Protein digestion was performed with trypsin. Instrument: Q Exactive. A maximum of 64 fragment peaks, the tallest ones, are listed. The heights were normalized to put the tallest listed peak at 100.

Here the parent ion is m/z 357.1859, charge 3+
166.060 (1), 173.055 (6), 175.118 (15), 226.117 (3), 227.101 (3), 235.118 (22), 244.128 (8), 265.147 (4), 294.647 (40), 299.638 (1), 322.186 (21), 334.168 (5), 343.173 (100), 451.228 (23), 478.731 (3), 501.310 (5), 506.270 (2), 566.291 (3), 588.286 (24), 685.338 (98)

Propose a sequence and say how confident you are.
1. IDGVPHEFR	near certain, 99%

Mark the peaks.
173.06: internal DG; 175.12: y1; 226.12: y3 2+; 235.12: internal PH; 294.65: y4 2+; 322.19: y2; 334.17: y5-H2O 2+; 343.17: y5 2+; 451.23: y3; 478.73: y8 2+; 588.29: y4; 685.34: y5

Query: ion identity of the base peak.
m/z 343.173 is due to y5 2+, that is, the last 5 residues (PHEFR), charge 2+.

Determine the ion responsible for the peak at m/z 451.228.
The signal at m/z 451.228 is annotated y3: the last 3 residues (EFR), charge 1+.